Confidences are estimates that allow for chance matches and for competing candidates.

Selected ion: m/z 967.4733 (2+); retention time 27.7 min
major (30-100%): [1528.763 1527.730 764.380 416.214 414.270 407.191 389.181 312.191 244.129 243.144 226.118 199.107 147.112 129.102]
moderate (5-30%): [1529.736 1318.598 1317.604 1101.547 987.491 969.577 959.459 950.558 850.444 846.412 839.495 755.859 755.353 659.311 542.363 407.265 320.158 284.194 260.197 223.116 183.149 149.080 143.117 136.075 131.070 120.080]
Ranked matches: {"DKYPLSENHNNNTFLK": 0.99}
Modifications: none | Chemical formula: C85H128N24O28 | Calculated monoisotopic mass: 1932.9330 Da | Bonds covered: 9 of 15 | Protein: Uncharacterized protein KIAA1671 (KIAA1671, Q9BY89) | Position in protein: 703-718 | Organism: Homo sapiens
Annotation:
  120.080 Imm-F
  129.102 y1-H2O
  136.075 Imm-Y
  147.112 y1
  226.118 b2-H2O
  244.129 b2
  260.197 y2
  389.181 b3-H2O
  407.191 b3
  407.265 y3
  659.311 y11^2
  755.859 y13-NH3^2
  764.380 y13^2
  850.444 y7
  987.491 y8
  1101.547 y9
  1317.604 y11
  1318.598 y11 isotope
  1527.730 y13

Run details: Sample origin: Homo sapiens. Fragmentation was done with HCD.